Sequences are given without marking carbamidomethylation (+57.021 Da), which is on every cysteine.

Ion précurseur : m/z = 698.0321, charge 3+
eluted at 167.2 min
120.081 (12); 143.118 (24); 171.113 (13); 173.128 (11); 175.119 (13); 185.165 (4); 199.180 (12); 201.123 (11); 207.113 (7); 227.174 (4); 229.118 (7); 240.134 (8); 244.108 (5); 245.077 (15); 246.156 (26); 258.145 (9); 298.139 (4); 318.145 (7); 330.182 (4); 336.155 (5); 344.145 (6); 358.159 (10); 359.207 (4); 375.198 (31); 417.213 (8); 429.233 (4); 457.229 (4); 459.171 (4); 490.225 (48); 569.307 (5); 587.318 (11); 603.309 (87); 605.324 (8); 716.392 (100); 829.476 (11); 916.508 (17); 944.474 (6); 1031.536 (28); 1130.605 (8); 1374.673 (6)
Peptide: ALSYAVIDEVDSILIDEAR
Confidence: 99%
Formula: C92H150N22O33
Calculated monoisotopic mass: 2091.0736 Da
Mass error: +0.4 ppm
Intensity explained: 88%
Bonds covered: 12 of 18
What each peak is: 175.119 -> y1, 246.156 -> y2, 375.198 -> y3, 490.225 -> y4, 603.309 -> y5, 716.392 -> y6, 829.476 -> y7, 916.508 -> y8, 1031.536 -> y9, 1130.605 -> y10, 1374.673 -> y12, 605.324 -> b6, 417.213 -> b4-18, 587.318 -> b6-18, 944.474 -> b9-18, 143.118 -> AV-28 internal, 171.113 -> AV internal, 173.128 -> LS-28 internal, 199.180 -> IL-28 internal, 201.123 -> LS internal, 227.174 -> IL internal, 229.118 -> ID internal, 245.077 -> DE internal, 344.145 -> DEV internal, 358.159 -> IDE internal, 429.233 -> DSIL internal, 457.229 -> VIDE internal, 459.171 -> DEVD internal

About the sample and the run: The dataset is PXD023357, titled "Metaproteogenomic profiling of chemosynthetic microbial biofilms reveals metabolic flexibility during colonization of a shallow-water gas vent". Experimental condition: organism: microbial mat metagenome (Epsilon- and Gammaproteobacteria); material: filamentous microbial biofilm; setting: shallow-water marine gas vent, about 3 m depth; extract: total protein, Laemmli buffer and urea, in-gel trypsin digest; method: label-free nanoLC-MS/MS, C18, Q Exactive HF, data-dependent acquisition. Peptides were produced with trypsin as the protease.